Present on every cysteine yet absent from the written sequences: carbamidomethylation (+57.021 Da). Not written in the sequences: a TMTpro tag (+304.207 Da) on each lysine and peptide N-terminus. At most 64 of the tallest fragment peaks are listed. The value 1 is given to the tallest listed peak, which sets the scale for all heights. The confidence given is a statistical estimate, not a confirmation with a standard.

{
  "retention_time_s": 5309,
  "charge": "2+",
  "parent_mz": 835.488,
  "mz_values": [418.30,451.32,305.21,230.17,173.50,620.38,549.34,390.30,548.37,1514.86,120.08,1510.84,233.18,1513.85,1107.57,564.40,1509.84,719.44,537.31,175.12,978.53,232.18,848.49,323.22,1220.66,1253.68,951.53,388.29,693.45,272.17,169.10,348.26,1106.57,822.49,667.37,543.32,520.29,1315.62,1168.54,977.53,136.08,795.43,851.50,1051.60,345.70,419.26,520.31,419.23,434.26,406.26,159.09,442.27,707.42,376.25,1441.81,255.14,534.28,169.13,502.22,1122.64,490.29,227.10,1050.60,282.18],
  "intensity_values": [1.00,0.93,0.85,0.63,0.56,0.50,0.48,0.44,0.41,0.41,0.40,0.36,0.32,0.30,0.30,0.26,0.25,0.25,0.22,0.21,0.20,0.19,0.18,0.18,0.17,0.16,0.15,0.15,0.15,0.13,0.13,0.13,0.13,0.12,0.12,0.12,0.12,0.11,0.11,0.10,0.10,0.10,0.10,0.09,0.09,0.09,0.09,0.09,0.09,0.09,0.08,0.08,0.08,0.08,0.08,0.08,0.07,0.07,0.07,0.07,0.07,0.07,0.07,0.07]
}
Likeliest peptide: LMAVEEELK (secure)
PTMs: only the fixed ones | Calculated mass: 1668.9617 Da | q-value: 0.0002 | Observed mass: 1668.961 Da
Annotation:
- 305.21: whole tag
- 390.30: a1+
- 418.30: b1+
- 451.32: y1+
- 549.34: b2+
- 564.40: y2+
- 620.38: b3+
- 693.45: y3+
- 719.44: b4+
- 822.49: y4+
- 848.49: b5+
- 951.53: y5+
- 977.53: b6+
- 1050.60: y6+
- 1106.57: b7+

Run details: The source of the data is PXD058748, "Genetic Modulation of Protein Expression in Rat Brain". The origin of the sample is Rattus norvegicus. Conditions of this sample: material: whole brain. The peptides result from digestion with trypsin. Note that the data were acquired on Orbitrap Fusion with HCD fragmentation.